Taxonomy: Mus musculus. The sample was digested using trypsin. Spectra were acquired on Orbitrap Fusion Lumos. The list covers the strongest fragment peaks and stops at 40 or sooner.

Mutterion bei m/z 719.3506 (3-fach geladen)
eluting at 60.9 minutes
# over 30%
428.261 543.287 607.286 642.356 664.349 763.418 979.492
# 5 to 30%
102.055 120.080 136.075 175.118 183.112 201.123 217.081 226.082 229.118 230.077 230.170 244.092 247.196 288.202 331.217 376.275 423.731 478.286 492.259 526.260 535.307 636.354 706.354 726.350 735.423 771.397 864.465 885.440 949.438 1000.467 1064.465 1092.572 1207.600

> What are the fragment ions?
175.118 = y(1) +R, 288.202 = y(2) +L, 492.259 = y(4) +GM(ox), 607.286 = y(5) +N(deam), 706.354 = y(6) +V, 949.438 = y(8) +NE, 1064.465 = y(9) +D, 331.217 = b(1) +(tmt)-T, 478.286 = b(2) +F, 535.307 = b(3) +G, 664.349 = b(4) +E, 763.418 = b(5) +V, 864.465 = b(6) +T, 979.492 = b(7) +D, 1092.572 = b(8) +L, 1207.600 = b(9) +D, 428.261 = y(4)-CH4SO, 543.287 = y(5)-CH4SO, 642.356 = y(6)-CH4SO, 771.397 = y(7)-CH4SO, 885.440 = y(8)-CH4SO, 1000.467 = y(9)-CH4SO, 636.354 = a(4), 735.423 = a(5), 183.112 = internal VT-H2O, 201.123 = internal VT, 217.081 = internal TD, 226.082 = internal NE-H2O, 229.118 = internal EV, 230.077 = internal DN, 244.092 = internal NE, 102.055 = imm. E, 120.080 = imm. F, 230.170 = whole tag

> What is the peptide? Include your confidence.
1. (tmt)-TFGEVTDLDNEVN(deam)GM(ox)LR: 99%

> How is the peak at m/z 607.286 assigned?
At m/z 607.286: y(5), corresponding to the last 5 residues (NGMLR), charge 1+.